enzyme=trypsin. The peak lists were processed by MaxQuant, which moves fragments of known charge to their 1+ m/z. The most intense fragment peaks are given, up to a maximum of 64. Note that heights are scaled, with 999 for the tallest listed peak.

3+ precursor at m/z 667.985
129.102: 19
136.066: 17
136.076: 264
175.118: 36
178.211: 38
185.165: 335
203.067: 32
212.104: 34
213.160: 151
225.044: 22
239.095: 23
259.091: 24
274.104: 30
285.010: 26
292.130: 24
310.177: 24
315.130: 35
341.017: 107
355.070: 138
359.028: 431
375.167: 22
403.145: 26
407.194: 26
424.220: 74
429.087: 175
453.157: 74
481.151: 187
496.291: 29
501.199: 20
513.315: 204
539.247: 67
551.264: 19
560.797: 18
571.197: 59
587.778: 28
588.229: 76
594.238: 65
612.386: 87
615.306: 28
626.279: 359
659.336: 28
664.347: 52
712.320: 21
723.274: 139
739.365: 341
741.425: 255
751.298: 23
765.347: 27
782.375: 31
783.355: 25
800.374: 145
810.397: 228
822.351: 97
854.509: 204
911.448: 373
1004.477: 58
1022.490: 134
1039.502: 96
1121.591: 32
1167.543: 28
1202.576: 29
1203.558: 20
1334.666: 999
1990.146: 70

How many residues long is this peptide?
A total of 18 residues.

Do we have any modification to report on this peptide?
The answer is no.

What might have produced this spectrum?
1. LVSDAENAYQTAISDNYK (99%)

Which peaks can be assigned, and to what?
ion	m/z
y1-18	129.102
Imm-Y	136.076
a2	185.165
b2	213.160
internal SDA	274.104
y2	310.177
internal AEN	315.130
internal SDAE	403.145
y3-17	407.194
y3	424.220
y4	539.247
b6	615.306
y5	626.279
b7-17	712.320
y6	739.365
b8-18	782.375
b8-17	783.355
b8	800.374
y7	810.397
y8	911.448
y9-17	1022.490
y9	1039.502
y10	1202.576